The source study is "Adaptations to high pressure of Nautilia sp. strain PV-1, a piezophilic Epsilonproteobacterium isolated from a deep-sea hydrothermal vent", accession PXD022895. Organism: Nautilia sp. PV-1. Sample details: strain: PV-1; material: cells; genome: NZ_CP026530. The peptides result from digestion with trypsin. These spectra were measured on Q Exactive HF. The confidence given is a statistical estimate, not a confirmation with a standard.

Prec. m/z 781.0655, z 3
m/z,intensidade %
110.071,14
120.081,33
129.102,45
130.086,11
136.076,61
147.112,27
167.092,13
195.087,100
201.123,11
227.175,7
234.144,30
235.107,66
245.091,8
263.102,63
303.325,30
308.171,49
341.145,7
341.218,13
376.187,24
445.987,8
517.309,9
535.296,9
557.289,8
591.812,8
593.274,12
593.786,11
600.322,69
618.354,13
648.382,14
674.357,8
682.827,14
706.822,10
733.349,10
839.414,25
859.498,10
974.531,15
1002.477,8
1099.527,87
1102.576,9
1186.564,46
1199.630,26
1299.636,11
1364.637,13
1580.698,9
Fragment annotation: 110.071 [immonium H] | 120.081 [immonium F] | 129.102 [y1-H2O] | 130.086 [y1-NH3] | 136.076 [immonium Y] | 147.112 [y1] | 167.092 [a2] | 195.087 [b2] | 234.144 [y2] | 308.171 [b3] | 341.218 [int ILN] | 535.296 [b5] | 648.382 [b6] | 682.827 [y12++] | 733.349 [y13++] | 1364.637 [y12]
Sequence: GHILNLIDTPGHVDFSYEVSK [90%]
PTMs: none | Precursor mass error: -0.1 ppm | Intensity explained: 42% | Backbone bonds with an ion: 8 of 20 | Stretches of unproven order: G1-H2, L4-N5, I7-D8, P10-V19